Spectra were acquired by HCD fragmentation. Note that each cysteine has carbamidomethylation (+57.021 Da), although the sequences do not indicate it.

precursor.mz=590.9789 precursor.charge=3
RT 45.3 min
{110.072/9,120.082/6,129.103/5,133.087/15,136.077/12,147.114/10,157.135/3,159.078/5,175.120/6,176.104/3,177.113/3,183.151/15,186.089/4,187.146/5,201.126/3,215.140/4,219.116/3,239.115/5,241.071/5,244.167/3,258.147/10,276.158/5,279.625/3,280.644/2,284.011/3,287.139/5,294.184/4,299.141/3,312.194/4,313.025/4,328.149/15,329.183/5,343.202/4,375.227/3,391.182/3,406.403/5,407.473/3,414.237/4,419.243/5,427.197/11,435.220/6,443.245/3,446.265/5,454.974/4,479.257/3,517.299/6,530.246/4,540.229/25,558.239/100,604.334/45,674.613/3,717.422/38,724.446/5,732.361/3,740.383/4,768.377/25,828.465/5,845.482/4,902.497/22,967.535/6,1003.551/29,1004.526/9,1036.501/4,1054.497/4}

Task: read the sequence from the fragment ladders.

At charge 3+, a precursor m/z of 590.9789 gives a neutral mass of 1769.915 Da.

The y ions, taken from the C-terminus, build up from water plus a proton (19.018):
y1 147.114: +128.096 = K
y2 276.158: +129.044 = E
y3 375.227: +99.069 = V
y4 446.265: +71.038 = A
y5 517.299: +71.034 = A
y6 604.334: +87.035 = S
y7 717.422: +113.088 = L/I
y8 845.482: +128.060 = Q
y9 902.497: +57.015 = G
y10 1003.551: +101.054 = T
Final y -> MH+: 767.37 = a gap, left open

Start at 1.007 (a proton) and follow the b series from the N-terminus:
b2 239.115: +238.108 = a gap, perhaps H + T
b4 427.197: +188.082 = a gap, perhaps S + T
b5 558.239: +131.042 = M
b7 768.377: +210.138 = a gap, perhaps L/I + P
b 1054.497: +286.120 = a gap, left open

These steps get as far as [238.108][188.082]M[210.138]TGQLSAAVEK, leaving the gaps open. L stands for leucine or isoleucine, which have the same mass.

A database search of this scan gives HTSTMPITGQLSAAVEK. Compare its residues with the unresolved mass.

Gap 238.108 -> HT (238.107)
Gap 188.082 -> ST (188.080)
Gap 210.138 -> PI (210.137)
Its calculated mass is 1769.898 Da, and the precursor gives 1769.915.

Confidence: confident
Explained peaks:
m/z 110.072: immonium H
m/z 129.103: y1-H2O
m/z 147.114: y1
m/z 159.078: int TG
m/z 186.089: int GQ
m/z 187.146: int IT-CO
m/z 201.126: int LS
m/z 215.140: int IT
m/z 239.115: b2
m/z 258.147: y2-H2O
m/z 276.158: y2
m/z 279.625: b5++
m/z 287.139: int TGQ
m/z 294.184: int PIT-H2O
m/z 312.194: int PIT
m/z 328.149: b6++
m/z 329.183: int QLS
m/z 343.202: int LSAA
m/z 375.227: y3
m/z 414.237: y8-H2O++
m/z 427.197: b4
m/z 435.220: b8++
m/z 443.245: y9-NH3++
m/z 446.265: y4
m/z 517.299: y5
m/z 530.246: a5
m/z 540.229: b5-H2O
m/z 558.239: b5
m/z 604.334: y6
m/z 717.422: y7
m/z 740.383: a7
m/z 768.377: b7
m/z 845.482: y8
m/z 902.497: y9
m/z 1003.551: y10
m/z 1036.501: b10-H2O
m/z 1054.497: b10